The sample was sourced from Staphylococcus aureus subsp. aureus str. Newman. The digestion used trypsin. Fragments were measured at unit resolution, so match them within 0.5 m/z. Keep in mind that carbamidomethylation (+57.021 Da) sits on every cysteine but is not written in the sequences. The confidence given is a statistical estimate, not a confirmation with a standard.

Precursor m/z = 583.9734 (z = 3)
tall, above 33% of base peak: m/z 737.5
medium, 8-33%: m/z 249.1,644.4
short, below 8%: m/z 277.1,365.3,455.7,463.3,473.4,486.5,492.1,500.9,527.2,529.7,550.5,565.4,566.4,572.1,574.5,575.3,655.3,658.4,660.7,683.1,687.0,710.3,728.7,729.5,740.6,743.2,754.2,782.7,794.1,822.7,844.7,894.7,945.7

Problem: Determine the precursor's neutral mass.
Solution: 1748.898 Da [(m/z − 1.00728) × 3].

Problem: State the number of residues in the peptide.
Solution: 15 residues.

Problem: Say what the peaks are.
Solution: {"y6": 658.4, "y9 +TDA": 945.7, "y12²⁺ +DNL": 644.4, "y13²⁺ +W": 737.5, "y13³⁺": 492.1, "y14²⁺ +L": 794.1, "b2 +YL": 277.1, "a2": 249.1}

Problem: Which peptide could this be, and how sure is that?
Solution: YLWDNLTDAPHGIVK[Label:13C(6)15N(2)]
Probability: 99%
Not ruled out: none close

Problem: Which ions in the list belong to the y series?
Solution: y6, y9, y12, y13 and y14.

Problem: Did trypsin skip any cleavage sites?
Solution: No missed cleavages.